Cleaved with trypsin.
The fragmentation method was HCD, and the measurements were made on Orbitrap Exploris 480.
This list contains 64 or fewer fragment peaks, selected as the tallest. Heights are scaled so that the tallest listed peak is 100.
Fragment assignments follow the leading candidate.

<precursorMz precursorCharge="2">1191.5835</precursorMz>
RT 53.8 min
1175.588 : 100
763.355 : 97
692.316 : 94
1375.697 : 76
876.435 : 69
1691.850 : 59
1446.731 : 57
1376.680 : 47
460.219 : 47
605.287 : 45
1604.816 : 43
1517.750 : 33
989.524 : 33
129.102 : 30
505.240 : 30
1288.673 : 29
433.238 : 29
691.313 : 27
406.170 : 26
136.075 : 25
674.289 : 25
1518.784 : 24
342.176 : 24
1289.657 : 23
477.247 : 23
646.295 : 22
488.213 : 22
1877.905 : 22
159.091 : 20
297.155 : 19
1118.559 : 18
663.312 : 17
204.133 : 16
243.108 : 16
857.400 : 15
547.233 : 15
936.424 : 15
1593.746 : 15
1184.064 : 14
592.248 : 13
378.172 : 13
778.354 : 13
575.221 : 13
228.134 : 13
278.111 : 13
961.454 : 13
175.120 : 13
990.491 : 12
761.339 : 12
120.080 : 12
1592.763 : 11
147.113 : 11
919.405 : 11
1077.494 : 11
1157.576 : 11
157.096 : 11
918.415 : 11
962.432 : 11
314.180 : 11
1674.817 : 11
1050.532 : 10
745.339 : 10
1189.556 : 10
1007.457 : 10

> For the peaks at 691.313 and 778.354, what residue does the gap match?
A gap of 87.041 fits serine (S), residue mass 87.032.

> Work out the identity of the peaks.
y1 +K at 147.113 | y2 +G at 204.133 | y4 +TQ at 433.238 | y6 +GD at 605.287 | y7 +S at 692.316 | y8 +A at 763.355 | y9 +L at 876.435 | y10 +I at 989.524 | y11 +E at 1118.559 | y12 +G at 1175.588 | y13 +L at 1288.673 | y14 +S at 1375.697 | y15 +A at 1446.731 | y16 +A at 1517.750 | y17 +S at 1604.816 | y18 +S at 1691.850 | y19 +W at 1877.905 | b2 +VG at 157.096 | b3 +A at 228.134 | b4 +N at 342.176 | b5 +Y at 505.240 | b6 +W at 691.313 | b7 +S at 778.354 | b9 +SA at 936.424 | b10 +A at 1007.457 | y3-H2O at 314.180 | y8-H2O at 745.339 | y12-H2O at 1157.576 | y18-NH3 at 1674.817 | b5-NH3 at 488.213 | b6-NH3 at 674.289 | b9-H2O at 918.415 | b9-NH3 at 919.405 | b12-H2O at 1189.556 | a2 at 129.102 | a5 at 477.247 | internal GAN at 243.108 | internal NY at 278.111 | internal GANY at 406.170 | imm Y at 136.075 | imm W at 159.091

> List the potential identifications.
VGANYWSSAASLGEILASGDTQGK
Estimated probability: 0.99

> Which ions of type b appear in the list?
b2, b3, b4, b5, b6, b7, b9 and b10.

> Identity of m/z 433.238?
The peak at m/z 433.238 is the ion y4, which here means the last 4 residues (TQGK), charge 1+.

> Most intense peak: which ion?
m/z 1175.588 is identified as y12, representing the last 12 residues (GEILASGDTQGK), charge 1+.